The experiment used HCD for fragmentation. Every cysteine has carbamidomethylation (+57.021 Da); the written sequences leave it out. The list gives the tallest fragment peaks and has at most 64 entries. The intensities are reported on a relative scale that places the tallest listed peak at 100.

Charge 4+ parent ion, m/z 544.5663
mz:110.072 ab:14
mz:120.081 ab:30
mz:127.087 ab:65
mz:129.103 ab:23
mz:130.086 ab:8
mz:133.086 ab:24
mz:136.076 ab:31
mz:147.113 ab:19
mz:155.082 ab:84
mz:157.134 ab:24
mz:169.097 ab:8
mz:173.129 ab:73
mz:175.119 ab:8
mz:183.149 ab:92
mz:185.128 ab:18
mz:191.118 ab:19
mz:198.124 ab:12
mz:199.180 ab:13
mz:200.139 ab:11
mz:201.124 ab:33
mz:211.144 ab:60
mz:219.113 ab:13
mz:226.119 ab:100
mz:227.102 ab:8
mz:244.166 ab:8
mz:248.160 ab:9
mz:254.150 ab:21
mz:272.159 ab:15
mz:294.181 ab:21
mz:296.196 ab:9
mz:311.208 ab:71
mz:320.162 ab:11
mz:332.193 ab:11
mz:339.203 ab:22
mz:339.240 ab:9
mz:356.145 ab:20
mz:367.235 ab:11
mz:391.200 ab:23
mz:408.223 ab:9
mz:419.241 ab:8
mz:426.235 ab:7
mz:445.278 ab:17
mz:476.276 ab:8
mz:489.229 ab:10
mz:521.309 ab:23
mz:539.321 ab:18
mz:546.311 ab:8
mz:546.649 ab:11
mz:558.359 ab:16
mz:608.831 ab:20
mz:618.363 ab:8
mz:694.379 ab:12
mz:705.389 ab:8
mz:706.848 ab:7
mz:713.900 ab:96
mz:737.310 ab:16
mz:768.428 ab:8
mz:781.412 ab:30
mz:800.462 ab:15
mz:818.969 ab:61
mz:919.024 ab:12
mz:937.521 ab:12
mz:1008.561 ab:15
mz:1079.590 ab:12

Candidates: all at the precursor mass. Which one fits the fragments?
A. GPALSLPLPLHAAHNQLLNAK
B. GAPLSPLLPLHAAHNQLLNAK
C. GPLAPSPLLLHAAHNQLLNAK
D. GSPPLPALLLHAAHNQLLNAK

It is A, GPALSLPLPLHAAHNQLLNAK. The matched b and y ions number 18 for A, 15 for B, 12 for C and 9 for D.

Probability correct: 0.99
Marked peaks: 110.072 H immonium; 127.087 a2; 129.103 y1-H2O; 130.086 y1-NH3; 147.113 y1; 155.082 b2; 157.134 int AL-CO; 169.097 int PA; 183.149 int LP-CO; 185.128 int AL; 198.124 a3; 200.139 y2-H2O; 201.124 y2-NH3; 211.144 int LP; 226.119 b3; 254.150 int ALS-H2O; 272.159 int ALS; 311.208 a4; 332.193 y3; 339.203 b4; 408.223 b5-H2O; 419.241 int PLHA; 426.235 b5; 445.278 y4; 521.309 b6-H2O; 539.321 b6; 546.311 y15^3; 546.649 y15^3 13C; 558.359 y5; 608.831 y11^2; 618.363 b7-H2O; 705.389 y13-NH3^2; 713.900 y13^2; 800.462 y7; 818.969 y15^2; 919.024 y17^2; 937.521 y8; 1008.561 y9; 1079.590 y10